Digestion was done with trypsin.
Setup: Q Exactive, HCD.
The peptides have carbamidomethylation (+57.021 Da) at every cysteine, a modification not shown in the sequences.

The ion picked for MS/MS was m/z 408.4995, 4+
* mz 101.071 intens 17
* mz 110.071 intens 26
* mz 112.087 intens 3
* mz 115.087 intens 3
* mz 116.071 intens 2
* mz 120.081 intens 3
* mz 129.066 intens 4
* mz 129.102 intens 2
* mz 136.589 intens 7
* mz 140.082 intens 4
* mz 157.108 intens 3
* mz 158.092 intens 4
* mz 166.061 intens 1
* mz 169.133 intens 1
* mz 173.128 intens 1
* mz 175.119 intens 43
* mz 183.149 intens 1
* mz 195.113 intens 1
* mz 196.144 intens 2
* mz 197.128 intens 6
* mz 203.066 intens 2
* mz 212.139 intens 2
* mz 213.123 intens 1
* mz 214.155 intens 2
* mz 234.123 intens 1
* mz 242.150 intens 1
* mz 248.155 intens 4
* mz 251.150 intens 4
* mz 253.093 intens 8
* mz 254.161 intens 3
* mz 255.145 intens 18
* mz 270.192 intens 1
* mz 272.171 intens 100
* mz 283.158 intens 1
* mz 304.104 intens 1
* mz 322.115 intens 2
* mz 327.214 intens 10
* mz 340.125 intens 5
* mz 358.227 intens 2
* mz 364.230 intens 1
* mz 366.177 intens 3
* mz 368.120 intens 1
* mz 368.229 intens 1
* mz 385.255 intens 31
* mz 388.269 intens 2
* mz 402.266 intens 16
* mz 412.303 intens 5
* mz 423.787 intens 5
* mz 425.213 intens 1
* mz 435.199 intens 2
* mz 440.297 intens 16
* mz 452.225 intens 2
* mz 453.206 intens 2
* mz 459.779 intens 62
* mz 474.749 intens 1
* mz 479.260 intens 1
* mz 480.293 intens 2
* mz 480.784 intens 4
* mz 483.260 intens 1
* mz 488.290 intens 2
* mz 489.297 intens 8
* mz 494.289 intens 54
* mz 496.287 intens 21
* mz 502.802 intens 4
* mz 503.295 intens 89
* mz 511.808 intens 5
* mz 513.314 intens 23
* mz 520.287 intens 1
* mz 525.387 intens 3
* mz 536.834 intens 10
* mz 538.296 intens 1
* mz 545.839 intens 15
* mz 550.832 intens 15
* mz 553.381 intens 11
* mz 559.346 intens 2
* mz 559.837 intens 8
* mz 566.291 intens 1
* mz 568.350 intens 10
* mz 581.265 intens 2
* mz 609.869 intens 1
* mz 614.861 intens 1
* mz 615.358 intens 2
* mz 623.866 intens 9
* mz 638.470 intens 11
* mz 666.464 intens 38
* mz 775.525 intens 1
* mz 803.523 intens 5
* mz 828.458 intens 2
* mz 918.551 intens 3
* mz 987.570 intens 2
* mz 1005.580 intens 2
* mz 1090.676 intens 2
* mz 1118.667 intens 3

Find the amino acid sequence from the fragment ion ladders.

The neutral mass calculated from the precursor m/z 408.4995 and charge 4+ is 1629.969 Da.

y ladder, read from the C-terminal end, beginning with water plus a proton (19.018):
y1 175.119: +156.101 = R
y2 272.171: +97.052 = P
y3 385.255: +113.084 = L/I
y4 513.314: +128.059 = Q
y(n) 828.458: +315.144 = a gap, left open
Remaining mass between the last y ion and MH+: 802.52 = a gap, left open

b series, read from the N-terminus, beginning at a proton (1.007):
b2 270.192: +269.185 = maybe L/I + R; order not shown
b3 327.214: +57.022 = G
b4 440.297: +113.083 = L/I
b5 553.381: +113.084 = L/I
b6 666.464: +113.083 = L/I
b7 803.523: +137.059 = H
b8 918.551: +115.028 = D
b9 1005.580: +87.029 = S
b10 1118.667: +113.087 = L/I

The steps fix [gap 269.185]GLLLHDSLQLPR, where a mass stands for residues that they leave open. L = Leu or Ile.

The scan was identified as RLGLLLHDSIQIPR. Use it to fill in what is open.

- RL: calculated 269.185, observed 269.185
The whole peptide comes to 1629.968 Da, against 1629.969 measured.

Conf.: 0.99
Fragment ions: y1 at 175.12, y2 at 272.17, y2(2+) at 136.59, y3 at 385.26, y4 at 513.31, y7 at 828.46, y8(2+) at 483.26, b2 at 270.19, b3 at 327.21, b4 at 440.30, b5 at 553.38, b6 at 666.46, b7 at 803.52, b7(2+) at 402.27, b8 at 918.55, b8(2+) at 459.78, b9 at 1005.58, b9(2+) at 503.30, b10 at 1118.67, b10(2+) at 559.84, b11(2+) at 623.87, y1-18 at 157.11, y1-17 at 158.09, y2-18 at 254.16, y2-17 at 255.15, y3-17 at 368.23, y4-17 at 496.29, y8-17(2+) at 474.75, b4-17(2+) at 212.14, b9-18 at 987.57, b9-18(2+) at 494.29, b10-18(2+) at 550.83, b11-18(2+) at 614.86, b11-17(2+) at 615.36, a4 at 412.30, a5 at 525.39, a6 at 638.47, a7 at 775.53, a10 at 1090.68, int DS at 203.07, int IQ-28 at 214.16, int IQ at 242.15, int LH at 251.15, int HD at 253.09, int HDS-18 at 322.12, int HDS at 340.13, int LHD at 366.18, int LHDS at 453.21, int LLHD at 479.26, imm. Q at 101.07, imm. H at 110.07, imm. R-17 at 112.09